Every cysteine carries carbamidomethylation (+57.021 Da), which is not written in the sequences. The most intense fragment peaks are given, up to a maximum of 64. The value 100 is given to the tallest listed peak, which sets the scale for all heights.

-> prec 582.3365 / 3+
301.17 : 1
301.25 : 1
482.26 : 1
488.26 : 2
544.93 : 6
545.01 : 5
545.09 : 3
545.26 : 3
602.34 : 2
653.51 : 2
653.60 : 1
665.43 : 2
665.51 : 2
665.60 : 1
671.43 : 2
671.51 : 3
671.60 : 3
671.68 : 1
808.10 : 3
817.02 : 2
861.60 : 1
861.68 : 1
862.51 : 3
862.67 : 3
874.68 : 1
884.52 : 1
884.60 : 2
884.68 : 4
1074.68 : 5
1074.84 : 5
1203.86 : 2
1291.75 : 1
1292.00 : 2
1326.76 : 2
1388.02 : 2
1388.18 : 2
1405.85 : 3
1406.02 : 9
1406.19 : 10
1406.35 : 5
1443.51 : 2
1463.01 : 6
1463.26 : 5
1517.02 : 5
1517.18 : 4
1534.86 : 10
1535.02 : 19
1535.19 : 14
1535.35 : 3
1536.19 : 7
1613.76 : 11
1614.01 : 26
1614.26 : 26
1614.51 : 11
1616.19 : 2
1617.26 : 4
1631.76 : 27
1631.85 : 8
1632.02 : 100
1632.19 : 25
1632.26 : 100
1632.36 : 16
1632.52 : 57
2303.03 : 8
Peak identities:
671.51,y6
884.68,y8
1406.19,y13
1535.02,y14
1632.02,y15
544.93,y15+++
861.60,b8
488.26,b9++
1074.84,b10
1203.86,b11
1517.02,y14-H2O
1614.01,y15-H2O
Candidate: IPEGTLLHNVELKPGK
Confidence in the match: 0.80
Runners-up: none close
Neutral mass: 1743.988 Da

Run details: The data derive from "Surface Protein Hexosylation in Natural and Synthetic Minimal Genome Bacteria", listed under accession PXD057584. Species in the dataset: Mycoplasmoides genitalium G37 and Mycoplasma mycoides subsp. capri str. GM12. Recorded for this sample: strain: JCVI-Syn3A; material: membrane-enriched cell fraction; genotype: synthetic minimal genome; medium: SP4 medium with 3 mg/mL maltose; time: stationary phase; extract: trypsin/Lys-C digest, C18 cleanup. The protease used was trypsin. The instrument used was LTQ Orbitrap Velos Pro. The fragment scans are low resolution (about ±0.5 m/z).